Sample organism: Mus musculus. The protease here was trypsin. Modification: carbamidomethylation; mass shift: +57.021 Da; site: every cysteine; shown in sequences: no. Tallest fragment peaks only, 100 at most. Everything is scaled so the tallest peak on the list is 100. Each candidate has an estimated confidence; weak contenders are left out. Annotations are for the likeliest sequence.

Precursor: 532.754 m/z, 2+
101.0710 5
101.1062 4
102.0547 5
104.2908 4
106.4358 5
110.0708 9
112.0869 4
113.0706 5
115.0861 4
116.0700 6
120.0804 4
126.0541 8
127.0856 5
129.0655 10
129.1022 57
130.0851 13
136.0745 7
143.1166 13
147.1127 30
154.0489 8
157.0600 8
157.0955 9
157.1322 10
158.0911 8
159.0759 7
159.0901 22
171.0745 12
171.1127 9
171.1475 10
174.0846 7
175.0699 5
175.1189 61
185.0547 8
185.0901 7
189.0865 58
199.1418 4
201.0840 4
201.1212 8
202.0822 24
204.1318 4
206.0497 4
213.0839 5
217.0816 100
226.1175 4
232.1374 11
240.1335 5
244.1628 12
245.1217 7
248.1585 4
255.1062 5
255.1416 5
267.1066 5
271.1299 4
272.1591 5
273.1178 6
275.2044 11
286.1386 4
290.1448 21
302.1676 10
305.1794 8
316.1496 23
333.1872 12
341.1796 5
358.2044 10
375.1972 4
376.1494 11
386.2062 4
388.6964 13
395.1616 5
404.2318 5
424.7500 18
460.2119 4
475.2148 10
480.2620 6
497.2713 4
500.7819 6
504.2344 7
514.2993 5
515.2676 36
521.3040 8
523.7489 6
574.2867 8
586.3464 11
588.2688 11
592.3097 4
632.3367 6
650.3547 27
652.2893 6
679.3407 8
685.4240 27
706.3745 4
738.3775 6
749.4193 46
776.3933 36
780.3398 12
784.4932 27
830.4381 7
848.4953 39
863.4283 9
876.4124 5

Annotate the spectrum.
147.1127 y1 +K | 244.1628 y2 +P | 358.2044 y3 +N | 592.3097 y5 +YA | 679.3407 y6 +S | 776.3933 y7 +P | 388.6964 y7(2+) | 863.4283 y8 +S | 202.0822 b2 +NS | 129.1022 y1-H2O | 130.0851 y1-NH3 | 341.1796 y3-NH3 | 185.0547 b2-NH3 | 174.0846 a2 | 523.7489 prec-H2O(2+) | 101.1062 imm K | 136.0745 imm Y

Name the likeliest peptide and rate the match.
NSSPSYANPK
Conf.: high

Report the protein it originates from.
Raftlin-2 (Rftn2, Q8CHX7), residues 226 to 235.

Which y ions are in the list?
y1, y2, y3, y5, y6, y7 and y8.

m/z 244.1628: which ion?
Peak m/z 244.1628 -> y2: the last 2 residues (PK), charge 1+.